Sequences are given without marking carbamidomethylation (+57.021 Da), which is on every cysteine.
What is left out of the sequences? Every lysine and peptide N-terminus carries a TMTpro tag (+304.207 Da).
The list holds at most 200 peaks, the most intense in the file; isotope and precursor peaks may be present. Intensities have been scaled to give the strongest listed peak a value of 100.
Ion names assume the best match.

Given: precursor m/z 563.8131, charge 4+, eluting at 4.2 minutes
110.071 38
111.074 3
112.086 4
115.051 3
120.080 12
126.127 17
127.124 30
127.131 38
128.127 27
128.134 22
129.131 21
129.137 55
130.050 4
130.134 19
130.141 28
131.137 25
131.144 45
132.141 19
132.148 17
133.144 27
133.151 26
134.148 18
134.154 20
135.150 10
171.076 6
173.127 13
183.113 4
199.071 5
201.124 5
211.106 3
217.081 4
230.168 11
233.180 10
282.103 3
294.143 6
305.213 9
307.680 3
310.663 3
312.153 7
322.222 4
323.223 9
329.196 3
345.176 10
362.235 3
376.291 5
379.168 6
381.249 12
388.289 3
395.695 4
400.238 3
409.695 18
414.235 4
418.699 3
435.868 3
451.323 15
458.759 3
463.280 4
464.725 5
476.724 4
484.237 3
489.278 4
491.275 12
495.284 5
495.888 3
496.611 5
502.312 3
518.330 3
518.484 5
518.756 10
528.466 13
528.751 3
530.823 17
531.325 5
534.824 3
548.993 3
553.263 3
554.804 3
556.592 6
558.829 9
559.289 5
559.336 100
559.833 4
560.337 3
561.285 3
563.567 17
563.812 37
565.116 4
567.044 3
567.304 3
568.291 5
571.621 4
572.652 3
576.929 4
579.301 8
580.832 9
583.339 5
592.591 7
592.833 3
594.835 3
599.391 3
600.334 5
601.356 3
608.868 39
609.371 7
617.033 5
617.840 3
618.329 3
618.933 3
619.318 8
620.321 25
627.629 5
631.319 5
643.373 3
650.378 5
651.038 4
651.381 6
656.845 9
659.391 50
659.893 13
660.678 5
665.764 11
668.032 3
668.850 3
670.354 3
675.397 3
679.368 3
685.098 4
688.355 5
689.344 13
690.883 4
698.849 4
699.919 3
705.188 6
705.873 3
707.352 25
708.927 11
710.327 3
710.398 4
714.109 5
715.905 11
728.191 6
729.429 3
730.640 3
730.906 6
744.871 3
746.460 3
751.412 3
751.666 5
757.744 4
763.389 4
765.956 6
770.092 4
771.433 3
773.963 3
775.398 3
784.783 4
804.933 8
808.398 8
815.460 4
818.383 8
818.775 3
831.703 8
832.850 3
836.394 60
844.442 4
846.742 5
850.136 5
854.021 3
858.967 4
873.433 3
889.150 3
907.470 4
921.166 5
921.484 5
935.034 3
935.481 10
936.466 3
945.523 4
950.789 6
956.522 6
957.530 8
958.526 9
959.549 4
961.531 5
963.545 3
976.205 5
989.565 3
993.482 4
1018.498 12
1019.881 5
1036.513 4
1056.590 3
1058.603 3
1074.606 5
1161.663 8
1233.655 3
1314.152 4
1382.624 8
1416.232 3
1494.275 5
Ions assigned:
451.323	y1
381.249	y4 2+
502.312	y6 2+
530.823	y7 2+
559.336	y8 2+
608.868	y9 2+
659.391	y10 2+
708.927	y11 2+
362.235	b1
491.275	b2
620.321	b3
707.352	b4
836.394	b5
1036.513	b7
650.378	y10-H2O 2+
699.919	y11-H2O 2+
689.344	b4-H2O
818.383	b5-H2O
1018.498	b7-H2O
463.280	a2
808.398	a5
563.812	parent 4+
751.412	parent 3+
115.051	GG internal
173.127	VT-CO internal
183.113	VT-H2O internal
199.071	ES-H2O internal
201.124	VT internal
217.081	ES internal
112.086	imm. R-NH3
305.213	cleaved tag
126.127	reporter ion
127.124	reporter ion
127.131	reporter ion
128.127	reporter ion
128.134	reporter ion
129.131	reporter ion
129.137	reporter ion
130.134	reporter ion
130.141	reporter ion
131.137	reporter ion
131.144	reporter ion
132.141	reporter ion
132.148	reporter ion
133.144	reporter ion
133.151	reporter ion
134.148	reporter ion
134.154	reporter ion
135.150	reporter ion
531.325	y7 2+ 13C
559.833	y8 2+ 13C
560.337	y8 2+ 13C2
609.371	y9 2+ 13C
659.893	y10 2+ 13C
Top hit: GEESEVTVGGLEPGRK
How sure: confident
Modifications: only the fixed ones; Calculated monoisotopic mass: 2251.2305 Da; Precursor mass error: -3.2 ppm; Bonds covered: 12 of 15; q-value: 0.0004; Protein match: Tenascin-X (TNXB, P22105); Taxon: Homo sapiens; Observed mass: 2251.223 Da; Order taken from the database: L11-E12, P13-R15

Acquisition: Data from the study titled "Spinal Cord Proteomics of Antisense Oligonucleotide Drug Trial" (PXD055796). Source organism: Homo sapiens. Digestion was done with trypsin. Run on Orbitrap Astral, fragmented with HCD.